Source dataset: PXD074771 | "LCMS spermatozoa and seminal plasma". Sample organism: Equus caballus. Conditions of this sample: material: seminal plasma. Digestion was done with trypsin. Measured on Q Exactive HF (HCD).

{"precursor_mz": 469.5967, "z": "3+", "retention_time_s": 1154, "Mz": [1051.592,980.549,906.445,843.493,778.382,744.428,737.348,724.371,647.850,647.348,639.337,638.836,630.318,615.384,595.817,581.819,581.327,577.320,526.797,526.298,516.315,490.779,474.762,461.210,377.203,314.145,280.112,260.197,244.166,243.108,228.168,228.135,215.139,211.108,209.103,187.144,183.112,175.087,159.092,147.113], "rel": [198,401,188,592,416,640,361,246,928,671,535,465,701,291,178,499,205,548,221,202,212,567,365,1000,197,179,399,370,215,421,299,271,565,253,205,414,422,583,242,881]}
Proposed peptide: LNQAHVEVQQLK
Confidence: 99%
Mods: none
Mass error: +0.4 ppm
Cleavages seen: 10 of 11
Protein match: Outer dense fiber protein 2 (ODF2, A0A3Q2H439)
Taxon: Equus caballus
Assignments: [(147.113, "y1"), (209.103, "internal AH"), (211.108, "b2-NH3"), (228.135, "b2"), (243.108, "internal NQ"), (260.197, "y2"), (314.145, "internal NQA"), (490.779, "y8^2"), (516.315, "y4"), (526.298, "y9^2"), (526.797, "y9^2 M+1"), (581.327, "y10-H2O^2"), (581.819, "y10-NH3^2"), (615.384, "y5"), (638.836, "y11-NH3^2"), (639.337, "y11-NH3^2 M+1"), (647.348, "y11^2"), (647.850, "y11^2 M+1"), (744.428, "y6"), (843.493, "y7"), (980.549, "y8"), (1051.592, "y9")]